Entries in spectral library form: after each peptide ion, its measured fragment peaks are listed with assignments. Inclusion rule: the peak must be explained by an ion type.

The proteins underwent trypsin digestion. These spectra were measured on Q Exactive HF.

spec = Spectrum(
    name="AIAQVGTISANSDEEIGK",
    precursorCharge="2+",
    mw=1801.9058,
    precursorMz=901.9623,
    mzs=[129.103,157.134,185.129,200.103,200.139,204.134,228.134,256.166,299.172,313.186,317.219,384.223,446.260,455.298,466.266,483.291,575.302,623.348,624.341,641.357,690.330,736.429,765.376,777.359,801.376,891.400,962.442,1049.478,1145.517,1162.568,1263.604,1302.615,1320.632,1419.694],
    intensities=[0.115,0.311,0.471,0.383,0.064,0.196,0.082,0.182,0.114,0.093,0.142,0.313,0.080,0.104,0.096,0.163,0.100,0.108,0.065,0.050,0.080,0.051,0.067,0.132,0.054,0.245,0.284,0.993,0.126,0.372,0.224,0.184,1.000,0.283],
    label=["y1-H2O","a2","b2","internal AQ","internal QV-CO","y2","internal QV","b3","internal AQV","internal IAQ","y3","b4","y4","a5","b5-NH3","b5","y5","b7-H2O","b7-NH3","b7","y6","b8-H2O","y15-H2O(2+)","y7","y16-NH3(2+)","y8","y9","y10","y11-NH3","y11","y12","y13-H2O","y13","y14"]
)
Confidence: 99%

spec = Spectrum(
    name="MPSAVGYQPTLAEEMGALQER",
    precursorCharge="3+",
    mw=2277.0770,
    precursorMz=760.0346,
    mzs=[157.134,171.113,173.092,175.119,181.097,185.129,199.108,201.087,241.082,259.093,304.162,330.128,349.150,355.198,383.228,387.170,432.221,486.239,543.260,545.305,616.342,641.316,673.364,706.326,804.404,816.377,834.383,915.438,933.448,1014.475,1032.487,1062.489,1133.526,1145.570,1216.601,1246.606,1444.701],
    intensities=[0.042,0.059,0.040,0.179,0.149,0.091,0.041,0.131,0.042,0.066,0.112,0.065,0.044,0.071,0.042,0.053,0.222,0.119,0.061,0.276,0.210,0.075,1.000,0.150,0.552,0.056,0.485,0.043,0.355,0.242,0.138,0.342,0.333,0.110,0.063,0.121,0.050],
    label=["internal LA-CO","internal AV","internal AE-CO","y1","internal PT-H2O","internal LA","internal PT","internal AE","internal EE-H2O","internal EE","y2","internal AEE","internal GYQ","internal PSAV","internal PTLA","b4","y3","b5","b6","y4","y5","internal PTLAEE","y6","b7","y7","b8-H2O","b8","y8-H2O","y8","b10-H2O","b10","y9","y10","b11","b12","y11","y13"]
)
Confidence: 95%